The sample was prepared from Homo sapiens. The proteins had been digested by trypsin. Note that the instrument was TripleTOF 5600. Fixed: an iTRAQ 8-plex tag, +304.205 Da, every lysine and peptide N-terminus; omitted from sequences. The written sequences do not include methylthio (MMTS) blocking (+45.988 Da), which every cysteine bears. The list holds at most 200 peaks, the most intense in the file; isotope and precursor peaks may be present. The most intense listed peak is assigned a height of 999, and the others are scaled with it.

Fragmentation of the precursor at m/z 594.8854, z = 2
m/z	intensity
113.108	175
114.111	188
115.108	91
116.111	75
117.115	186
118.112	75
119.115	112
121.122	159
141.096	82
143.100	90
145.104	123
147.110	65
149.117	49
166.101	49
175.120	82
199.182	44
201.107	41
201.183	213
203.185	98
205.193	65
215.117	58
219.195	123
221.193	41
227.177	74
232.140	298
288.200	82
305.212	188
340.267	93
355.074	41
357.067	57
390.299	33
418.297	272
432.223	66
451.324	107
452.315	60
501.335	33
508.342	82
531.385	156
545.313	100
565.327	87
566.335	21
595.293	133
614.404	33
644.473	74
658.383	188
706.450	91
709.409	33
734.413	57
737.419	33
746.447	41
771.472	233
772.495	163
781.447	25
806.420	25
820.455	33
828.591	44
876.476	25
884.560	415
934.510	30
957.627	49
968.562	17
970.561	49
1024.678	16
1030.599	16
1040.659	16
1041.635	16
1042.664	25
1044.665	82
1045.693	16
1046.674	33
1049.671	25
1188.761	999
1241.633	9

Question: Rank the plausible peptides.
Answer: IILLAEGR
Confidence in the match: very strong, 99%

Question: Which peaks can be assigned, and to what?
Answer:
175.120 → y1
232.140 → y2
432.223 → y4
545.313 → y5
658.383 → y6
771.472 → y7
418.297 → b1
531.385 → b2
644.473 → b3
828.591 → b5
957.627 → b6
215.117 → y2-NH3
390.299 → a1
1188.761 → precursor
305.212 → tag ion
113.108 → reporter ion
114.111 → reporter ion
115.108 → reporter ion
116.111 → reporter ion
117.115 → reporter ion
118.112 → reporter ion
119.115 → reporter ion
121.122 → reporter ion

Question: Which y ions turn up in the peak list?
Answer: y1, y2, y4, y5, y6 and y7.

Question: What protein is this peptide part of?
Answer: Adenosylhomocysteinase (AHCY, P23526), residues 336 to 343.

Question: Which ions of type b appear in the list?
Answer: b1, b2, b3, b5 and b6.